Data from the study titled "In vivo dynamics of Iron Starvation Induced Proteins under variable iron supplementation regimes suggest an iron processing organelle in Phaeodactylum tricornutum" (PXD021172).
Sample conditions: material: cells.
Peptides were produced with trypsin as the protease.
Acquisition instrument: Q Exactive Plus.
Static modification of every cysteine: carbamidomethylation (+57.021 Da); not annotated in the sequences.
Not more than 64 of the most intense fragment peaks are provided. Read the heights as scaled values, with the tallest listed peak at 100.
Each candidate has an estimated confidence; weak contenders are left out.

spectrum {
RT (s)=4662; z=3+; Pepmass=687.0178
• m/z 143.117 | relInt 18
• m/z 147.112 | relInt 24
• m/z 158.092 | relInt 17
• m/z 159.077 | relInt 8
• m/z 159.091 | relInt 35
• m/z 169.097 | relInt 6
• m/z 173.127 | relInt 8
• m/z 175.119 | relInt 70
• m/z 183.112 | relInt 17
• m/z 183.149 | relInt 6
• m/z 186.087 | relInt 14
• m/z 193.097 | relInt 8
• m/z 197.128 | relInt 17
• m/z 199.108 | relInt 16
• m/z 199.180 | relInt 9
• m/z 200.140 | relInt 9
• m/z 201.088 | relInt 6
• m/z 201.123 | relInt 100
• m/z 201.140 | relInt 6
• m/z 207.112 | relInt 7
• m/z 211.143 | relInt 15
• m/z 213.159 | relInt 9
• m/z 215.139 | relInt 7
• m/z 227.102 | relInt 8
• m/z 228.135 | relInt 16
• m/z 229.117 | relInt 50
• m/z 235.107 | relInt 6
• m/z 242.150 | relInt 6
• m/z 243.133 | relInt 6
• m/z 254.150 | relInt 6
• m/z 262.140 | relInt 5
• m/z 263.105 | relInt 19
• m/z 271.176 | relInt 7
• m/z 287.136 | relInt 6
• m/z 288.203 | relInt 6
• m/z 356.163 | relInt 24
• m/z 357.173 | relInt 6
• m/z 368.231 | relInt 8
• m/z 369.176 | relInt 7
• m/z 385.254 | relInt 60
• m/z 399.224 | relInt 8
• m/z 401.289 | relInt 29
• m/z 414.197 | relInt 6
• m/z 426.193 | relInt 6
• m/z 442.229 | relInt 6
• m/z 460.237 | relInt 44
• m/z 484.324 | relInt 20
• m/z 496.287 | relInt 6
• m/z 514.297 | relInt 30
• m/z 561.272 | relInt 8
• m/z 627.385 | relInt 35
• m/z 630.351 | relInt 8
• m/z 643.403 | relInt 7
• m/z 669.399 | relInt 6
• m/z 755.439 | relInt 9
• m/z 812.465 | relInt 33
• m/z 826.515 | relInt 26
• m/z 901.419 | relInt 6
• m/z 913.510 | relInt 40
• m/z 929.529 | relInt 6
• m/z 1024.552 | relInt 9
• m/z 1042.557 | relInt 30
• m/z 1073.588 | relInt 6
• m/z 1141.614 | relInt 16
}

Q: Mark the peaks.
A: y1 (175.119), y2 (288.203), y3 (385.254), y4 (514.297), y5 (627.385), y6 (755.439), y7 (812.465), y8 (913.510), y9 (1042.557), y10 (1141.614), b2 (229.117), b4 (414.197), b5 (561.272), y1-NH3 (158.092), y2-NH3 (271.176), y3-NH3 (368.231), y4-H2O (496.287), y9-H2O (1024.552), a2 (201.123), internal TG (159.077), internal PI-CO (183.149), internal AN (186.087), internal EP-CO (199.108), internal PI (211.143), internal LV (213.159), internal EL-CO (215.139), internal EP (227.102), internal QL (242.150), internal EL (243.133), internal TGQ (287.136)

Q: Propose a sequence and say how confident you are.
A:
#1 DLANFDELVETGQLEPIR | very high, 99%

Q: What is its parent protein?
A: Carboxypeptidase (PTTT1_LOCUS55578, A0A8J9X971), residues 517 to 534.

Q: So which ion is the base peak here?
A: You are looking at a2 at m/z 201.123, which corresponds to the first 2 residues (DL), charge 1+, minus CO.

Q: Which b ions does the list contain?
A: b2, b4 and b5.